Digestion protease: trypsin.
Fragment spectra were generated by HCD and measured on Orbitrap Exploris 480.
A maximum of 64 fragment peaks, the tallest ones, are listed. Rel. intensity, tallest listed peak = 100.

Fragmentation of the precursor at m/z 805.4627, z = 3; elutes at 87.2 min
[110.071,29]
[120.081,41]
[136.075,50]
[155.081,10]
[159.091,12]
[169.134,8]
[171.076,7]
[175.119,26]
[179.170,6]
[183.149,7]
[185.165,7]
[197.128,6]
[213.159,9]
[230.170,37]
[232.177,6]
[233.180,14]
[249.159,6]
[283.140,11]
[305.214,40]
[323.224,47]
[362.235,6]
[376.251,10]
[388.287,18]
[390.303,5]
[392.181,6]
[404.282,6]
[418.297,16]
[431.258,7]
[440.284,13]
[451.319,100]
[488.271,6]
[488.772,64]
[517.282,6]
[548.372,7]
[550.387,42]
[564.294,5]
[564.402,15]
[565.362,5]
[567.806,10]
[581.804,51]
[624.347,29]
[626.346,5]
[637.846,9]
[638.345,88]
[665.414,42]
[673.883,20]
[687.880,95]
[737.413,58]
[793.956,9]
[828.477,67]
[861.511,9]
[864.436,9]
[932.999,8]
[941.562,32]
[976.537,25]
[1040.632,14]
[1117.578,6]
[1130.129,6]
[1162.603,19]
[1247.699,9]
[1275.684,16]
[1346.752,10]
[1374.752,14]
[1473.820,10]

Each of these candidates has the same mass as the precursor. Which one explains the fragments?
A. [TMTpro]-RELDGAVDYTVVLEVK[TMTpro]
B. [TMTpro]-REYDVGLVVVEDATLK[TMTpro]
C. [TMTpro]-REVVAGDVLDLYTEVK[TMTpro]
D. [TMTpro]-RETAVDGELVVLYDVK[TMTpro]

D, which is [TMTpro]-RETAVDGELVVLYDVK[TMTpro]. Matched b and y fragment ions: 3 for A, 2 for B, 3 for C and 21 for D.

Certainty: 0.99
Peaks accounted for: immonium Y = 136.08 | internal LV-28 = 185.17 | internal LV = 213.16 | whole tag = 305.21 | internal LYD = 392.18 | b5^2+ = 431.26 | y1 = 451.32 | b6^2+ = 488.77 | b7^2+ = 517.28 | y2 = 550.39 | b8^2+ = 581.80 | b9^2+ = 638.35 | y3 = 665.41 | b10^2+ = 687.88 | b11^2+ = 737.41 | b12^2+ = 793.96 | y4 = 828.48 | b5 = 861.51 | b14^2+ = 933.00 | y5 = 941.56 | b6 = 976.54 | y6 = 1040.63 | b8 = 1162.60 | b9 = 1275.68 | a10 = 1346.75 | b10 = 1374.75 | b11 = 1473.82